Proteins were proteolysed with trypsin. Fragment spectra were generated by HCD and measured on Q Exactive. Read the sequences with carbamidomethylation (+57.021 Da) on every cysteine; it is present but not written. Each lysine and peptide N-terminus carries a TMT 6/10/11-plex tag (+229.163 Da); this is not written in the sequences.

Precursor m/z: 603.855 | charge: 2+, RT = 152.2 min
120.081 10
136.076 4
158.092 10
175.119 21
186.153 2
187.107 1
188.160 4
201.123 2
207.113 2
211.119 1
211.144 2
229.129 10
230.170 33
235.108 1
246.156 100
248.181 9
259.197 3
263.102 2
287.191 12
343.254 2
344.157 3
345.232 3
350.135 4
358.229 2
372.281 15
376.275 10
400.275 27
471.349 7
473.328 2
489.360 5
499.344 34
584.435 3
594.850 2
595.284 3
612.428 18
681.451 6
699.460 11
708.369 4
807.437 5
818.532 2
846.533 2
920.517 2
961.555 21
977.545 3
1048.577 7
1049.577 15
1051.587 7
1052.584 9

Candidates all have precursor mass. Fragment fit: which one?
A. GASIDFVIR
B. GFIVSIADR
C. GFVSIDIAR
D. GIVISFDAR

Answer: D
The b and y ions that match come to 4 for A, 4 for B, 5 for C and 13 for D.

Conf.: 0.99
What each peak is: y1+ 175.119, y2+ 246.156, y5+ 595.284, y6+ 708.369, y7+ 807.437, y8+ 920.517, b1+ 287.191, b2+ 400.275, b3+ 499.344, b4+ 612.428, b5+ 699.460, b6+ 846.533, b7+ 961.555, y1-NH3+ 158.092, y2-NH3+ 229.129, y3-NH3+ 344.157, b5-H2O+ 681.451, a1+ 259.197, a2+ 372.281, a3+ 471.349, a4+ 584.435, a6+ 818.532, precursor-H2O++ 594.850, int(IS) 201.123, int(SF-CO) 207.113, int(SF) 235.108, int(FD) 263.102, int(SFD) 350.135, Imm-F 120.081, intact tag 230.170